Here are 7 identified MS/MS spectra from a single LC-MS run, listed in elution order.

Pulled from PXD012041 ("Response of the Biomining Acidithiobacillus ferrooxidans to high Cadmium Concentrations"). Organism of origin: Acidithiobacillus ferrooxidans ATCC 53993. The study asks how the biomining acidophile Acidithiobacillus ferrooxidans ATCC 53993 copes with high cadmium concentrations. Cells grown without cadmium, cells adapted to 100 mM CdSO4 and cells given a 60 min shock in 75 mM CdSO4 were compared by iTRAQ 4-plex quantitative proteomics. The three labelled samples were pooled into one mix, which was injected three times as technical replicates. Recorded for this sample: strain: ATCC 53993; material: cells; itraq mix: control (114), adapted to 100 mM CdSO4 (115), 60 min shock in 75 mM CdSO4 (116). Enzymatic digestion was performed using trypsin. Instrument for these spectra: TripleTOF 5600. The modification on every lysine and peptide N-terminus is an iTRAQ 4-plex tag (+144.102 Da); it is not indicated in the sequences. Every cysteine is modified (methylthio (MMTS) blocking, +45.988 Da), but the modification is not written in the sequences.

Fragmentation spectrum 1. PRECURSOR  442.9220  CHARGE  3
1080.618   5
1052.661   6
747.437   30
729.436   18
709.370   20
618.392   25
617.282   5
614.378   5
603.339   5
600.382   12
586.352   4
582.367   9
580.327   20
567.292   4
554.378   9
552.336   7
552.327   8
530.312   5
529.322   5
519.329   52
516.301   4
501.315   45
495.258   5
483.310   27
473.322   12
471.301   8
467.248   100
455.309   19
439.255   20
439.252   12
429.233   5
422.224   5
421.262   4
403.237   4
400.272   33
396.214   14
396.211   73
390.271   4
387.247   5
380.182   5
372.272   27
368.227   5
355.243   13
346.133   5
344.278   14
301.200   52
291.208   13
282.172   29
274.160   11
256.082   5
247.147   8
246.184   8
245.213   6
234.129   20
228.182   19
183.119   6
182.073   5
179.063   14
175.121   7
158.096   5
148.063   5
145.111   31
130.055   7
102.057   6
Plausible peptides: {"HNAIEVKVE": 0.99}
Matched intensity: 53%
Cleavages seen: 7 of 8
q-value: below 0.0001
Fragment matches:
- 148.06: y1
- 234.13: b3 2+
- 282.17: b1
- 344.28: internal VK-CO
- 372.27: internal VK
- 396.21: b2
- 439.26: a3
- 467.25: b3
- 501.32: y3-H2O
- 519.33: y3
- 552.34: a4
- 580.33: b4
- 600.38: y4-H2O
- 618.39: y4
- 709.37: b5
- 729.44: y5-H2O
- 747.44: y5

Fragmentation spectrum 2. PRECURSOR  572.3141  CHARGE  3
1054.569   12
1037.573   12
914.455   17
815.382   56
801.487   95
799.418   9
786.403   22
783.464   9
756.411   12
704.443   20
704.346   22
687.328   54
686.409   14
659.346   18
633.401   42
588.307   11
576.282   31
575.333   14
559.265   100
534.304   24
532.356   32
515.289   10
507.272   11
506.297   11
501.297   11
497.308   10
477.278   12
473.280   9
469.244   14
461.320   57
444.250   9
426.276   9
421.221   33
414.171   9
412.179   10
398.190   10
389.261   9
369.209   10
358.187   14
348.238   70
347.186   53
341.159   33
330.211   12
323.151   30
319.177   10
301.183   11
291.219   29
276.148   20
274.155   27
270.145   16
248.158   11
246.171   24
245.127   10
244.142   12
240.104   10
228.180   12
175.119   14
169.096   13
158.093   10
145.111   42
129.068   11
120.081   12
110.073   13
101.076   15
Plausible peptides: {"MAPDQQVPATALGK": 0.99}
Matched intensity: 53%
Cleavages seen: 12 of 13
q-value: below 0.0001
Fragment matches:
- 145.11: whole tag
- 169.10: internal AP
- 248.16: a1
- 270.15: internal PAT
- 276.15: b1
- 291.22: y1
- 347.19: b2
- 348.24: y2
- 412.18: internal APDQ
- 461.32: y3
- 506.30: y9-NH3 2+
- 532.36: y4
- 559.27: b4
- 633.40: y5
- 687.33: b5
- 704.44: y6
- 801.49: y7
- 815.38: b6
- 914.46: b7

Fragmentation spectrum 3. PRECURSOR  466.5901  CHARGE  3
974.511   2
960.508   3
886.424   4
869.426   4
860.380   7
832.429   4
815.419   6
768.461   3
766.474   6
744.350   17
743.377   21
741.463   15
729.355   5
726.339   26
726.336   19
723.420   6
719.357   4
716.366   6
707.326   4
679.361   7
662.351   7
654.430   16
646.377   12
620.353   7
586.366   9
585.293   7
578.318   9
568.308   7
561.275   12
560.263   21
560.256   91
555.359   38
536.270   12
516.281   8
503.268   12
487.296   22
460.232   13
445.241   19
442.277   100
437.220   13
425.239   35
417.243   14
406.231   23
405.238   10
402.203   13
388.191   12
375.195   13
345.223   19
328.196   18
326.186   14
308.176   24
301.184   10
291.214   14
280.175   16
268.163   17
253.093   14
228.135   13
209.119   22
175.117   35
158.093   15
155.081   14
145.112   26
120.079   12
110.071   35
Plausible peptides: {"YHDPSVLPGLR": 0.99}
Matched intensity: 48%
Cleavages seen: 8 of 10
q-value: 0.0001
Fragment matches:
- 110.07: imm. H
- 155.08: internal PG
- 158.09: y1-NH3
- 175.12: y1
- 253.09: internal HD
- 280.18: a1
- 308.18: b1
- 328.20: y3-NH3
- 345.22: y3
- 417.24: a2
- 442.28: y4
- 555.36: y5
- 560.26: b3
- 654.43: y6
- 726.34: b5-H2O
- 741.46: y7
- 744.35: b5

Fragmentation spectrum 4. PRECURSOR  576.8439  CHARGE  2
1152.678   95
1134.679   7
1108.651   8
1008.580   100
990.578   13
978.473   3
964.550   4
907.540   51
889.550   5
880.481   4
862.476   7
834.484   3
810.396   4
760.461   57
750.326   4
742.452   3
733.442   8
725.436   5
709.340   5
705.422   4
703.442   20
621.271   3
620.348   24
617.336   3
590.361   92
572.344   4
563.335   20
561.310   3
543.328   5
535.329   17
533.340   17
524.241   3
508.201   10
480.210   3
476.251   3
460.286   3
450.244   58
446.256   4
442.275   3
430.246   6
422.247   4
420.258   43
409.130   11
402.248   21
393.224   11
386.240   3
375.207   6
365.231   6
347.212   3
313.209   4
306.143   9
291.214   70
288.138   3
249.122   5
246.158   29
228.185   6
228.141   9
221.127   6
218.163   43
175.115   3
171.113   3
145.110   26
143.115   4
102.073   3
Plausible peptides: {"TFGIGLEK": 0.99}
Matched intensity: 70%
Cleavages seen: 7 of 7
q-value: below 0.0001
Fragment matches:
- 145.11: whole tag
- 171.11: internal GI
- 218.16: a1
- 246.16: b1
- 291.21: y1
- 365.23: a2
- 393.22: b2
- 402.25: y2-H2O
- 420.26: y2
- 422.25: a3
- 450.24: b3
- 533.34: y3
- 563.34: b4
- 572.34: y4-H2O
- 590.36: y4
- 620.35: b5
- 703.44: y5
- 733.44: b6
- 742.45: y6-H2O
- 760.46: y6
- 834.48: a7
- 862.48: b7
- 907.54: y7
- 1152.68: precursor

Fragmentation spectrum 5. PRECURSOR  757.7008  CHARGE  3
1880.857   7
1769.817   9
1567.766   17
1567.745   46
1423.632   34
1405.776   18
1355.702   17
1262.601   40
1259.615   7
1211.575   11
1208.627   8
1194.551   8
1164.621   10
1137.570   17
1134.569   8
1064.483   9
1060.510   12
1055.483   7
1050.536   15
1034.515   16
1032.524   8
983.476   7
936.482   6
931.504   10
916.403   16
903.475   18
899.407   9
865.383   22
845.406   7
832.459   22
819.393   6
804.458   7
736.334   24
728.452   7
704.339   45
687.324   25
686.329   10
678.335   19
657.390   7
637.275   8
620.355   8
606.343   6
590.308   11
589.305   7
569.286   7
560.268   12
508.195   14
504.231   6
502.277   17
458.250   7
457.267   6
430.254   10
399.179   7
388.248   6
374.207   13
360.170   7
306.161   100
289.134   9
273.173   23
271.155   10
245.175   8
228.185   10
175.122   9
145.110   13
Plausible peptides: {"QTQSDPDFAKEVESDMR": 0.99}
Matched intensity: 54%
Cleavages seen: 12 of 16
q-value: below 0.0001
Fragment matches:
- 145.11: whole tag
- 175.12: y1
- 245.18: a1
- 273.17: b1
- 289.13: y2-NH3
- 306.16: y2
- 502.28: b3
- 569.29: y8 2+
- 589.31: b4
- 606.34: internal DFAK
- 620.36: internal FAKE
- 637.28: y5
- 678.34: y10 2+
- 686.33: b5-H2O
- 687.32: b5-NH3
- 704.34: b5
- 736.33: y6
- 865.38: y7
- 899.41: b7-NH3
- 916.40: b7
- 983.48: b15 2+
- 1137.57: y8
- 1208.63: y9
- 1355.70: y10
- 1567.75: y12
- 1769.82: y14
- 1880.86: y15-NH3

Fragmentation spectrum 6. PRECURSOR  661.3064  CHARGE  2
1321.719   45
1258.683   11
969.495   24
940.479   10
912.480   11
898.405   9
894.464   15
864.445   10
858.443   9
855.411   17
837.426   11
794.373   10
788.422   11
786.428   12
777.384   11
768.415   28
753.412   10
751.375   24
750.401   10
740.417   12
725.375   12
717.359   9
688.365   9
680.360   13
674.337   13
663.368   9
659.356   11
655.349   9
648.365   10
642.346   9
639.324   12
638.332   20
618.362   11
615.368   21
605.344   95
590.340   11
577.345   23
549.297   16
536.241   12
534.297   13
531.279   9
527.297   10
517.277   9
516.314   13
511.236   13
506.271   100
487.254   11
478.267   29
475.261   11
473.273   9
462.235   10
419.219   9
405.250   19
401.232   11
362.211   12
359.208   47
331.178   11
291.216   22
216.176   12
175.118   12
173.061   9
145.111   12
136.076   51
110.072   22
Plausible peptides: {"VDFVYSGGYNG": 0.99}
Matched intensity: 38%
Cleavages seen: 6 of 10
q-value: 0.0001
Fragment matches:
- 136.08: imm. Y
- 145.11: whole tag
- 359.21: b2
- 506.27: b3
- 605.34: b4
- 740.42: a5
- 750.40: b5-H2O
- 768.42: b5
- 837.43: b6-H2O
- 894.46: b7-H2O
- 912.48: b7
- 969.50: b8

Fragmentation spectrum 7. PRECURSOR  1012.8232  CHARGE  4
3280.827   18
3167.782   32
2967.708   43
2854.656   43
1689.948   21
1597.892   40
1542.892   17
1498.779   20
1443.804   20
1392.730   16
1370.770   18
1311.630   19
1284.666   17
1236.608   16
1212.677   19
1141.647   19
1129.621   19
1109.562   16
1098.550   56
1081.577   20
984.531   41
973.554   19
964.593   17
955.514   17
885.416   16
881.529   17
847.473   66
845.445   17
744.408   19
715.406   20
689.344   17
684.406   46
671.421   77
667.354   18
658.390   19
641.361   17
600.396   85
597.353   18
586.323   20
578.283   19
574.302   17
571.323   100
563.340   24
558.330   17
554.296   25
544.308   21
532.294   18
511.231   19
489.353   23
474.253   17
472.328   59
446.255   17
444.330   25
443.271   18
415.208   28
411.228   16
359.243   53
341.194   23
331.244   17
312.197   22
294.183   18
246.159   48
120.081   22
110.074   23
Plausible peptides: {"TILQAPLTVLSTTLLRPYLLVGVETINHYLPGLER": 0.90}
Matched intensity: 48%
Cleavages seen: 13 of 34
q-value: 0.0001
Fragment matches:
- 110.07: imm. H
- 246.16: b1
- 331.24: a2
- 359.24: b2
- 444.33: a3
- 472.33: b3
- 554.30: y5-NH3
- 571.32: y5
- 600.40: b4
- 671.42: b5
- 684.41: y6
- 847.47: y7
- 964.59: b8-H2O
- 984.53: y8
- 1098.55: y9
- 2967.71: y26
- 3167.78: y28
- 3280.83: y29